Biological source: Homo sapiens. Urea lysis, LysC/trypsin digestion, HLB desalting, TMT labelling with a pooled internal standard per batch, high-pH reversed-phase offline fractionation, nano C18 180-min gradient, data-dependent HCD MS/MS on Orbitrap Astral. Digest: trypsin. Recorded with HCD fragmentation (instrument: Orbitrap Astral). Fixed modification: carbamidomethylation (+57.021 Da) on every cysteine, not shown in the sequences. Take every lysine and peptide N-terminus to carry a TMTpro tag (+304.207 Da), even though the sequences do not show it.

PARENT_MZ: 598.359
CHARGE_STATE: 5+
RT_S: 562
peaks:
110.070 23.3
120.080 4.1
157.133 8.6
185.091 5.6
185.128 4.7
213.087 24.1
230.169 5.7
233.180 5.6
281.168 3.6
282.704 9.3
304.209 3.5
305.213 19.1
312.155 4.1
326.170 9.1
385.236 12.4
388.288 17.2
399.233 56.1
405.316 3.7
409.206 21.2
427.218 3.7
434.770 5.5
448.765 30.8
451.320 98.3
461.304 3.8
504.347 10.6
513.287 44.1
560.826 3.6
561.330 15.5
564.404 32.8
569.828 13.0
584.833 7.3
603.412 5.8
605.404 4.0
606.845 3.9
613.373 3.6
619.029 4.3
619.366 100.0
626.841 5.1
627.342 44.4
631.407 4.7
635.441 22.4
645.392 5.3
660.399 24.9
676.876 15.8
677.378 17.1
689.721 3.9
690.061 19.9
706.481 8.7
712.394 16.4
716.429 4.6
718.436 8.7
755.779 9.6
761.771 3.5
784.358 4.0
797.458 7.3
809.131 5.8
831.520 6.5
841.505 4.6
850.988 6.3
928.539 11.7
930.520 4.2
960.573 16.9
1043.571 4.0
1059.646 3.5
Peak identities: 451.320 [y1 +K], 564.404 [y2 +L], 282.704 [y2++], 635.441 [y3 +A], 706.481 [y4 +A], 561.330 [b2 +QQ], 660.399 [b3 +V], 797.458 [b4 +H], 399.233 [b4++], 448.765 [b5++ +V], 513.287 [b6++ +E], 569.828 [b7++ +L], 627.342 [b8++ +D], 676.876 [b9++ +V], 712.394 [b10++ +A], 928.539 [b11++ +K], 619.366 [b11+++], 690.061 [b13+++ +PD], 560.826 [b7-H2O++], 157.133 [int AL-CO], 185.091 [int PD-CO], 185.128 [int AL], 213.087 [int PD], 326.170 [int PDL], 427.218 [int PDLT], 504.347 [int AK], 603.412 [int VAK], 645.392 [int KPD], 716.429 [int AKPD], 718.436 [int DVAK], 110.070 [imm(H)], 305.213 [tag ion], 677.378 [b9++ isotope]
What it could be:
#1 QQVHVELDVAKPDLTAALK (very high, 99%)
Modified residues: only the fixed ones
Share of listed intensity explained: 79%
Bonds covered: 15 of 18
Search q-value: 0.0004
Protein: Glial fibrillary acidic protein (GFAP, P14136)